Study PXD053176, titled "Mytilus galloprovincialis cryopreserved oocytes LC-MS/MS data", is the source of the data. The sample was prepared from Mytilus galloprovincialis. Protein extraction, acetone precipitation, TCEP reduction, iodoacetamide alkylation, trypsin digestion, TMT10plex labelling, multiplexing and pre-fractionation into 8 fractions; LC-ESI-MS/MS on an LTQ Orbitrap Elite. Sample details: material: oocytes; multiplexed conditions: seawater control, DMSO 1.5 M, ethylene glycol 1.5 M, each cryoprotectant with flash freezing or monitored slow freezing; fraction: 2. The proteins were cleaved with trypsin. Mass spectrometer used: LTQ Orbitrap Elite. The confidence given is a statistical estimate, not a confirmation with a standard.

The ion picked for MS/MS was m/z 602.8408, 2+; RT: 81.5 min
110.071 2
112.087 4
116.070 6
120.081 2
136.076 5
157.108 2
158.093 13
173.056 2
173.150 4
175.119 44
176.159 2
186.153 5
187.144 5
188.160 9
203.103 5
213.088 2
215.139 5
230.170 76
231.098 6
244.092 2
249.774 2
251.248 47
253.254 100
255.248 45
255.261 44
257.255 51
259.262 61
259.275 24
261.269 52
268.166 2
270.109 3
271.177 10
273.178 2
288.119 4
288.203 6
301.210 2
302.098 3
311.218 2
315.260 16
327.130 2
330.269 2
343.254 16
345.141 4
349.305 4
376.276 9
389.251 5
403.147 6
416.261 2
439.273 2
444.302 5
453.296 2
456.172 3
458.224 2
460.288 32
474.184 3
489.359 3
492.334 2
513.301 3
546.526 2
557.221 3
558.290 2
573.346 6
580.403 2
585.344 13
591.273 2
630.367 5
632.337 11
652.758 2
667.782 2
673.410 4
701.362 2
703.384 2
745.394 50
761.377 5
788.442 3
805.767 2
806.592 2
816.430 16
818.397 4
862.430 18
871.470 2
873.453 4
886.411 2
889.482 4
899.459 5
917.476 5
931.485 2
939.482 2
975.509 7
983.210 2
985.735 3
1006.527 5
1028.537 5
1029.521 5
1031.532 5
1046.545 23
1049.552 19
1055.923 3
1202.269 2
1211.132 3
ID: [+229.1629]-ITEGDATLR - very high
Modifications: a TMT 6/10/11-plex tag on the N-terminus; Formula: C48[13C]4H90N13[15N]O18; Calculated monoisotopic mass: 1203.6662 Da; Mass error: +0.7 ppm; Bond coverage: 8 of 8; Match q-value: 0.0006; Source protein: Probable glutamine--tRNA ligase (MGAL_10B092239B, A0A8B6FWA8); Measured neutral mass: 1203.667 Da; Residues the ladder does not order: none
Fragment assignments:
230.17	whole tag
745.39	b5+
175.12	y1+
460.29	y4+
862.43	y8+
343.25	b1+
816.43	b6+
315.26	a1+
158.09	y1-NH3+
632.34	y6+
271.18	y2-NH3+
288.20	y2+
573.35	b3+
403.15	int TEGD
444.30	b2+
917.48	b7+
630.37	b4+
761.38	y7+
389.25	y3+
112.09	Imm-R-NH3
345.14	int GDAT
288.12	int TEG
889.48	a7+
270.11	int TEG-H2O
302.10	int EGD
244.09	int GDA
157.11	y1-H2O+
558.29	y5-NH3+